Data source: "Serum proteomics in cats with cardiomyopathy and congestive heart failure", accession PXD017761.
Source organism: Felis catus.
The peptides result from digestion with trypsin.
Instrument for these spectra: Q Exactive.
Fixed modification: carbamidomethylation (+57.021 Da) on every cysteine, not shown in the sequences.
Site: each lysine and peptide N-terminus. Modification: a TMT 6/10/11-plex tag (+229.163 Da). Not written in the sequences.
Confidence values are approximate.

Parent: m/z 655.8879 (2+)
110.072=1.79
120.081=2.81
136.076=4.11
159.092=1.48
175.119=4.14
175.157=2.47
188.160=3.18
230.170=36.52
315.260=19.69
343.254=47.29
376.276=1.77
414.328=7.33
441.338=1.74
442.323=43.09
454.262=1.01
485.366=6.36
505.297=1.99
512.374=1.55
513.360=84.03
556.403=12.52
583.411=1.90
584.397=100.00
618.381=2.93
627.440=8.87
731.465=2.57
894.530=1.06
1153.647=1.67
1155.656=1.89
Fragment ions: {"y(1) +R": 175.119, "b(3) +GFA": 505.297, "b(4) +I": 618.381, "b(5) +L": 731.465, "b(6) +Y": 894.530, "F immonium": 120.081, "Y immonium": 136.076, "intact tag": 230.170}
Top candidate: GFAILYLER (strong)
Mods: only the fixed ones; Molecular formula: C60[13C]4H100N13[15N]O15; Calculated monoisotopic mass: 1309.7597 Da; Mass error: +1.2 ppm; Matched intensity: 14%; Observed mass: 1309.761 Da